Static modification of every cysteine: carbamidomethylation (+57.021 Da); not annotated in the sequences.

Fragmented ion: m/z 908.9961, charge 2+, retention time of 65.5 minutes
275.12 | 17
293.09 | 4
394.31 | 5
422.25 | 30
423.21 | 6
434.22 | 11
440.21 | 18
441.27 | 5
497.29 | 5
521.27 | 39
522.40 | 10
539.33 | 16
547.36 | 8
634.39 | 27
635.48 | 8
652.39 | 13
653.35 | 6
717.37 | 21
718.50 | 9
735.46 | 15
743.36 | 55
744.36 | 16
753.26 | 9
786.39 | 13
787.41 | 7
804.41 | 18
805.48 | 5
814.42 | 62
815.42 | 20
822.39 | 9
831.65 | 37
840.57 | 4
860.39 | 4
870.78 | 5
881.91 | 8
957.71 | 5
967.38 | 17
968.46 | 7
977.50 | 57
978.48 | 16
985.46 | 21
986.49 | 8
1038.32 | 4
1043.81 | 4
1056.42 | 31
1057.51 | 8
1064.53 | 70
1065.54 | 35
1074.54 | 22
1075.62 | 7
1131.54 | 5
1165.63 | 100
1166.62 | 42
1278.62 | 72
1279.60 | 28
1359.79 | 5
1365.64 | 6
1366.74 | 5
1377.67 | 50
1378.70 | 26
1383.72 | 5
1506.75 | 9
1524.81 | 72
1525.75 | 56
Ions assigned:
| m/z | ion |
|---|---|
| 1165.63 | y11 |
| 1524.81 | y14 |
| 1278.62 | y12 |
| 1064.53 | y10 |
| 814.42 | y8 |
| 977.50 | y9 |
| 1525.75 | y14 isotope |
| 743.36 | y7 |
| 1377.67 | y13 |
| 1166.62 | y11 isotope |
| 521.27 | b4-H2O |
| 831.65 | y15++ |
| 1065.54 | y10 isotope |
| 422.25 | b3-H2O |
| 1279.60 | y12 isotope |
| 634.39 | b5-H2O |
| 1378.70 | y13 isotope |
| 1074.54 | b9 |
| 985.46 | b8-H2O |
| 815.42 | y8 isotope |
| 440.21 | b3 |
| 275.12 | b2-H2O |
| 978.48 | y9 isotope |
| 744.36 | y7 isotope |
| 539.33 | b4 |
| 735.46 | b6-H2O |
| 652.39 | b5 |
| 434.22 | y4 |
| 522.40 | b4-H2O isotope |
| 822.39 | b7-H2O |
| 753.26 | b6 |
| 1506.75 | y14-H2O |
| 547.36 | y5 |
| 635.48 | b5-H2O isotope |
| 1075.62 | b9 isotope |
| 653.35 | b5 isotope |
| 1365.64 | b12-H2O |
| 1359.79 | y13-H2O |
| 441.27 | b3 isotope |
| 1383.72 | b12 |
| 293.09 | b2 |
| 840.57 | b7 |
Best hit: [Acetyl]-IHFVLTSYAPVISAEK 0.75
Neutral mass: 1815.978 Da

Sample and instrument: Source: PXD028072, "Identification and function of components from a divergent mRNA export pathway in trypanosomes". Sampled organism(s): Trypanosoma cruzi Dm28c. Sample conditions: strain: Dm28c; genotype: wild type. Proteins were subjected to digestion with trypsin. The mass spectrometer used for acquisition was LTQ Orbitrap XL ETD. Fragment m/z values are accurate only to about 0.5.